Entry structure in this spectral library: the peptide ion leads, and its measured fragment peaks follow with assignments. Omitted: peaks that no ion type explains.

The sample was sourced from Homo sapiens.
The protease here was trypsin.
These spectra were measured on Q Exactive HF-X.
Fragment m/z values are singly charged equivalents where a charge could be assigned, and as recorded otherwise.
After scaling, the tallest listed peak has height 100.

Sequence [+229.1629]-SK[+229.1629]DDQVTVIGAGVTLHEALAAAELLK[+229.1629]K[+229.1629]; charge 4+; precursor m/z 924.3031
101.071:9 <imm Q>
110.072:51 <imm H>
201.124:7 <internal VT>
230.171:100 <whole tag>
267.110:12 <internal HE>
376.277:38 <y1>
733.536:14 <y2>
789.489:20 <b3>
846.620:11 <y3>
904.517:72 <b4>
959.705:15 <y4>
1032.577:29 <b5>
1088.749:11 <y5>
1103.650:18 <a6>
1131.645:40 <b6>
1159.787:18 <y6>
1188.660:13 <b19-NH3^2>
1214.682:48 <b7-H2O>
1230.823:20 <y7>
1232.693:78 <b7>
1301.859:27 <y8>
1303.767:14 <a8>
1313.751:31 <b8-H2O>
1331.763:71 <b8>
1414.945:15 <y9>
1444.847:39 <b9>
1485.981:33 <y10>
1501.868:32 <b10>
1572.905:19 <b11>
1615.025:29 <y11>
1629.927:31 <b12>
1728.995:14 <b13>
1752.083:42 <y12>
1812.036:20 <b14-H2O>
1830.045:11 <b14>
1865.170:7 <y13>
1966.220:12 <y14>
2080.185:7 <b16>
2122.314:7 <y16>
2250.369:16 <y18>
2280.270:20 <b18>
2363.450:11 <y19>
Conf.: firm

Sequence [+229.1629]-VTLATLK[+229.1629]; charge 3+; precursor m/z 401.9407
145.098:1 <internal AT-CO>
155.082:2 <internal AT-H2O>
173.093:2 <internal AT>
187.145:17 <internal TL-CO>
197.129:4 <internal TL-H2O>
215.140:2 <internal TL>
230.171:29 <whole tag>
245.184:2 <y2^2>
301.244:10 <a1>
329.241:28 <b1>
359.250:2 <y1-NH3>
376.277:100 <y1>
412.278:12 <b2-H2O>
430.287:60 <b2>
471.350:2 <y2-H2O>
489.361:33 <y2>
515.377:16 <a3>
525.362:8 <b3-H2O>
543.372:46 <b3>
572.399:2 <y3-H2O>
586.414:4 <a4>
590.409:13 <y3>
614.409:28 <b4>
643.436:5 <y4-H2O>
661.446:2 <y4>
687.462:1 <a5>
697.446:7 <b5-H2O>
715.457:4 <b5>
Conf.: firm

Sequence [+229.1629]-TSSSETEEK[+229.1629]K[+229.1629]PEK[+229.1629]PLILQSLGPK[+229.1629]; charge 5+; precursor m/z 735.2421
101.071:7 <imm Q>
230.171:70 <whole tag>
237.169:26 <y2^2>
376.277:46 <y1>
473.330:54 <y2>
530.352:100 <y3>
643.436:17 <y4>
730.469:23 <y5>
858.528:8 <y6>
971.610:6 <y7>
1767.008:6 <a10>
1795.010:18 <b10>
2021.111:7 <b12>
2378.366:18 <b13>
2560.508:29 <a15>
2588.504:62 <b15>
2673.592:41 <a16>
2701.589:83 <b16>
2786.681:11 <a17>
2814.673:72 <b17>
2914.735:20 <a18>
2925.729:9 <b18-NH3>
2942.731:89 <b18>
3001.768:19 <a19>
3011.751:50 <b19-H2O>
3029.765:53 <b19>
3114.851:6 <a20>
3125.840:9 <b20-NH3>
3142.853:6 <b20>
3199.865:10 <b21>
Conf.: firm

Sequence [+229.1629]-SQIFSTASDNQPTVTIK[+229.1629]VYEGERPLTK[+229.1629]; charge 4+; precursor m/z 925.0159
101.071:8 <imm Q>
120.081:11 <imm F>
136.076:4 <imm Y>
181.098:3 <internal PT-H2O>
199.108:3 <internal PT>
203.067:3 <internal SD>
230.078:3 <internal DN>
230.171:30 <whole tag>
243.109:3 <internal NQ>
317.110:4 <internal SDN>
317.203:7 <b1>
376.277:6 <y1>
417.267:3 <a2>
445.262:20 <b2>
477.324:3 <y2>
530.352:7 <a3>
558.346:30 <b3>
687.462:13 <y4>
705.415:29 <b4>
774.437:8 <b5-H2O>
792.448:15 <b5>
843.563:7 <y5>
865.503:2 <a6>
869.570:3 <internal PTVTIK[+229.1629]>
875.485:15 <b6-H2O>
893.496:10 <b6>
946.521:11 <b7-H2O>
964.533:11 <b7>
1029.628:19 <y7>
1051.564:5 <b8>
1166.592:11 <b9>
1280.635:8 <b10>
1321.736:8 <y9>
1408.693:10 <b11>
1420.803:7 <y10>
1778.063:12 <y11>
1891.148:7 <y12>
1975.171:3 <y13-NH3>
1992.195:26 <y13>
2091.264:11 <y14>
2192.313:10 <y15>
2272.347:8 <y16-NH3>
2289.365:100 <y16>
2400.401:15 <y17-NH3>
2417.429:4 <y17>
2514.438:4 <y18-NH3>
2531.467:8 <y18>
2716.502:3 <y20-NH3>
2733.522:4 <y20>
2804.561:2 <y21>
2992.636:3 <y23>
3697.042:33 <precursor>
Conf.: firm